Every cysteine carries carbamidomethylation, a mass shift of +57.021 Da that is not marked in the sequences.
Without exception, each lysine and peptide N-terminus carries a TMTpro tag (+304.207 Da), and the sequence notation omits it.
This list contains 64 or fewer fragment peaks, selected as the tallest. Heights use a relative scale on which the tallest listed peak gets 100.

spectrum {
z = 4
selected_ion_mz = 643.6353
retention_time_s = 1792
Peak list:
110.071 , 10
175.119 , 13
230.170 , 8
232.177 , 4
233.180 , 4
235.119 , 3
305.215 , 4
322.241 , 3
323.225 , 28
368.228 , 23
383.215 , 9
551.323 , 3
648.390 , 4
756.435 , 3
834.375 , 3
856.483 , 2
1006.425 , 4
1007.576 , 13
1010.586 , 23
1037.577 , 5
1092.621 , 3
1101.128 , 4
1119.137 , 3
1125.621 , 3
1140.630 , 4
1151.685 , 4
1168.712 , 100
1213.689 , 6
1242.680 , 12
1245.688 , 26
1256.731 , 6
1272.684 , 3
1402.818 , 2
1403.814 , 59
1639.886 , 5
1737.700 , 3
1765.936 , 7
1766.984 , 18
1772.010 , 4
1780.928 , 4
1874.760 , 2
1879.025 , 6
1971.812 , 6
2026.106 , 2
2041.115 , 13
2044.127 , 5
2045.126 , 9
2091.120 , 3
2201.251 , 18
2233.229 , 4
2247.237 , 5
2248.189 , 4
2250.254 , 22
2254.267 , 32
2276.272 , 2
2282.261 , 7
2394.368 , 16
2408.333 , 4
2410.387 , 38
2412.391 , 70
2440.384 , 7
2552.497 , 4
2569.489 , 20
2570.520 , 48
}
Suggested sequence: TLEAHKDPHKEVVR
Confidence: highly likely, 90%
Other contenders: none
PTMs: only the fixed ones
Theoretical neutral mass: 2570.5114 Da
Error: +0.3 ppm
Explained intensity: 25%
Cleavages seen: 4 of 13
Neutral mass: 2570.512 Da
Stretches of unproven order: T1-E3, A4-H5, K6-D7, P8-V13
What each peak is: imm(H) at 110.071, y1 at 175.119, cleaved tag at 305.215, b3 at 648.390, internal-AHKD at 756.435, b5 at 856.483, y7-NH3 at 1151.685, y7 at 1168.712, b7 at 1403.814

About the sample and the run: Species sampled: Rattus norvegicus. Sample conditions: material: hippocampus; time: aged (70 weeks old at start); tmt mix: ethanol gavage and water gavage rats; fraction: 6. Enzyme used for proteolysis: trypsin. Spectrometer: Q Exactive HF.